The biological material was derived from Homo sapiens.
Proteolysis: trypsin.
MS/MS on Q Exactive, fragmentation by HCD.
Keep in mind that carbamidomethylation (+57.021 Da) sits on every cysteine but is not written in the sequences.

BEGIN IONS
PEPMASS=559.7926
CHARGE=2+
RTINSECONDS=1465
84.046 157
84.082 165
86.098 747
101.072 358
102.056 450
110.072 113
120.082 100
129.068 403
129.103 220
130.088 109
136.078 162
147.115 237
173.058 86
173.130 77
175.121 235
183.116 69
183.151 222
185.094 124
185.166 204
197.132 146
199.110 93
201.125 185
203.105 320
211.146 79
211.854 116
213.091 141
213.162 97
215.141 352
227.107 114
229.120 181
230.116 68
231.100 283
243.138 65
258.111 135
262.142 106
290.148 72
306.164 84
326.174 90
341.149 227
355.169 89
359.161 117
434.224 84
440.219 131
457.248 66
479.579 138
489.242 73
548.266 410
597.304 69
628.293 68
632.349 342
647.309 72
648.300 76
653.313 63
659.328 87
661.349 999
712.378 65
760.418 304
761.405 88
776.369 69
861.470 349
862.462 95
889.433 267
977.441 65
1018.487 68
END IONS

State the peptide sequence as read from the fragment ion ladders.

Precursor (2+) at m/z 559.7926: neutral mass 1117.571 Da.

y ladder, starting at 19.018 for water plus a proton, read from the C-terminus:
y1 175.121: +156.103 = R
y2 306.164: +131.043 = M
y3 434.224: +128.060 = Q
y4 548.266: +114.042 = N
y5 661.349: +113.083 = L/I
y6 760.418: +99.069 = V
y7 861.470: +101.052 = T
Beyond the last y ion, up to the whole peptide (MH+): 257.11 = a gap (could be A + W, or E + Q, in either order)

Series: b; read from: N-terminus; start: a proton (1.007):
b 129.068: +128.061 = a gap (could be Q, or A + G, in either order)
b 258.111: +129.043 = E
b 359.161: +101.050 = T

So far the sequence reads [gap 128.061]ETVLNQMR, with masses in place of the unread parts. L = Leu or Ile.

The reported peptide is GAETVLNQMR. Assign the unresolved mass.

Gap 128.061 -> GA (128.059)
Peptide mass: 1117.555 Da (calculated).

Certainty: secure
Marked peaks: y5 at 661.349, immonium L/I at 86.098, immonium E at 102.056, y4 at 548.266, b2 at 129.068, a2 at 101.072, y7 at 861.470, ET-CO internal at 203.105, y6 at 760.418, ET internal at 231.100, y1 at 175.121, b4-H2O at 341.149, VL-CO internal at 185.166, TV internal at 201.125, immonium E-H2O at 84.046, ET-H2O internal at 213.091, b3 at 258.111, b5-H2O at 440.219, b4 at 359.161, VL internal at 213.162, y2 at 306.164, y3 at 434.224, TV-CO internal at 173.130, TV-H2O internal at 183.116, a3 at 230.116